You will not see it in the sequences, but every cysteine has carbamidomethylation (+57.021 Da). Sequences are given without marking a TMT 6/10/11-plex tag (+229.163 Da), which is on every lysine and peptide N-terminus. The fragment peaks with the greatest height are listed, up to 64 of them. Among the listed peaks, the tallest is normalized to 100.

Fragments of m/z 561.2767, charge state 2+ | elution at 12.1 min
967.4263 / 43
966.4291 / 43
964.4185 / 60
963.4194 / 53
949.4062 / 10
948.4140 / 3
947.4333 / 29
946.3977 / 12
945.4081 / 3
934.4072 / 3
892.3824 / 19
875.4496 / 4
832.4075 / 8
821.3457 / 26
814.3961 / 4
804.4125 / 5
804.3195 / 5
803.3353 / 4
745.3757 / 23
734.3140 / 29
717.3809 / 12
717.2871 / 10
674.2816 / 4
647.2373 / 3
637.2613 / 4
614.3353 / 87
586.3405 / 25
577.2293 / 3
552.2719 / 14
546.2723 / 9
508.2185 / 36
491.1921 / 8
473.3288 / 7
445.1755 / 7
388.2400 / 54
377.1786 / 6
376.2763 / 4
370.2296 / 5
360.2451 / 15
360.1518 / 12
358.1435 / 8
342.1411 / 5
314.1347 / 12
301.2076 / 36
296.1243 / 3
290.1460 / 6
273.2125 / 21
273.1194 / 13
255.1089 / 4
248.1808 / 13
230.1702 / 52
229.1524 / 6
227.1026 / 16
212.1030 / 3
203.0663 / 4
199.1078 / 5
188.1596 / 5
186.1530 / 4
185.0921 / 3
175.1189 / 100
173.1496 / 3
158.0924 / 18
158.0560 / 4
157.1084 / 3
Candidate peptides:
* ASPEMSDR [very high, 99%]
Modified residues: only the fixed ones
Elemental formula: C42[13C]4H77N12[15N]O17S
Mass error: +0.3 ppm
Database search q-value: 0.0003
Source protein: ELKS/Rab6-interacting/CAST family member 1 (Erc1, Q811U3)
Taxon: Rattus norvegicus
Measured neutral mass: 1120.539 Da
Explained peaks: 175.1189 is y1+; 614.3353 is b4+; 388.2400 is b2+; 230.1702 is cleaved tag; 508.2185 is y4+; 301.2076 is b1+; 734.3140 is y6+; 947.4333 is b7+; 821.3457 is y7+; 586.3405 is a4+; 745.3757 is b5+; 273.2125 is a1+; 158.0924 is y1-NH3+; 227.1026 is int(PE); 360.2451 is a2+; 552.2719 is p-H2O++; 273.1194 is y2-NH3+; 717.3809 is a5+; 360.1518 is y3-NH3+; 314.1347 is int(SPE); 717.2871 is y6-NH3+; 832.4075 is b6+; 491.1921 is y4-NH3+; 358.1435 is int(PEM); 445.1755 is int(SPEM); 377.1786 is y3+; 290.1460 is y2+; 370.2296 is b2-H2O+; 804.4125 is a6+; 199.1078 is int(PE-CO); 804.3195 is y7-NH3+; 803.3353 is y7-H2O+; 637.2613 is y5+; 814.3961 is b6-H2O+; 203.0663 is int(SD); 185.0921 is int(SP); 296.1243 is int(SPE-H2O); 157.1084 is y1-H2O+

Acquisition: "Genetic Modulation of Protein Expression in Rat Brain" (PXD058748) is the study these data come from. This sample is of Rattus norvegicus origin. Conditions of this sample: material: whole brain. Protease for the digest: trypsin. Precursors were fragmented using HCD; instrument: Orbitrap Fusion.